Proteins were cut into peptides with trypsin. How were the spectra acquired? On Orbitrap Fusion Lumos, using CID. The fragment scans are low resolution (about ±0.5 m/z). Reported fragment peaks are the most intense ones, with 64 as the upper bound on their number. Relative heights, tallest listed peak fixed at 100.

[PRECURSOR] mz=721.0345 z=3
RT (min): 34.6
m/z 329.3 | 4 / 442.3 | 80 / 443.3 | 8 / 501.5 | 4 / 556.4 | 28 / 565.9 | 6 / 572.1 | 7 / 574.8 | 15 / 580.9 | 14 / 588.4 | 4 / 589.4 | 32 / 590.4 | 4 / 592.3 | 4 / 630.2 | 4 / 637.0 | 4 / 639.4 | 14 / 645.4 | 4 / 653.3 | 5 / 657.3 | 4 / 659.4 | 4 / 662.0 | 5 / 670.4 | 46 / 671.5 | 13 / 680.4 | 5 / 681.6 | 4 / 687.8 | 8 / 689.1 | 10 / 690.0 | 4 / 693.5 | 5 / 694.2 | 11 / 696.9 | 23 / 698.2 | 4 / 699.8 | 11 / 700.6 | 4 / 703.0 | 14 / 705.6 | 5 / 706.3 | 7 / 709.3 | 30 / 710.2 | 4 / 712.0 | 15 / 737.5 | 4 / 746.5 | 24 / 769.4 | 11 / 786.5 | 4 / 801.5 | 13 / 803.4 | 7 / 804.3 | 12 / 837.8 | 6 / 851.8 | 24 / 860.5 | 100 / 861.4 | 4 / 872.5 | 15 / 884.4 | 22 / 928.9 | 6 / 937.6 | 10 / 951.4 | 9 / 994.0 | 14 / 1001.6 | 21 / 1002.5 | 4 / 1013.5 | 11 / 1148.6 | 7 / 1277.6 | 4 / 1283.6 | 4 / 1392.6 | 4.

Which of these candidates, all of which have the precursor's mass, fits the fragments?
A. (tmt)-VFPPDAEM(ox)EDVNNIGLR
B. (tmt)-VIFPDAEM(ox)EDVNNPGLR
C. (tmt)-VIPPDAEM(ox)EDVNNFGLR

Chosen: B ((tmt)-VIFPDAEM(ox)EDVNNPGLR). Totals of matched b and y ions: 7 for A, 19 for B and 6 for C.

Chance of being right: 99%
Annotated peaks: 329.3 [b1]; 442.3 [y4 or b2]; 556.4 [y5]; 565.9 [b8-H2O²⁺]; 574.8 [b8²⁺]; 580.9 [y10²⁺]; 589.4 [b3]; 590.4 [b3+i]; 639.4 [b9²⁺]; 645.4 [y11²⁺]; 653.3 [y6-NH3]; 670.4 [y6]; 671.5 [y6+i]; 687.8 [b10-H2O²⁺]; 696.9 [b10²⁺]; 737.5 [b11-H2O²⁺]; 746.5 [b11²⁺]; 769.4 [y7]; 801.5 [b5]; 803.4 [b12²⁺]; 860.5 [y15²⁺ or b13²⁺]; 872.5 [b6]; 884.4 [y8]; 937.6 [b15²⁺]; 994.0 [b16²⁺]; 1001.6 [b7]; 1002.5 [b7+i]; 1013.5 [y9]; 1148.6 [b8]; 1277.6 [b9]; 1392.6 [b10]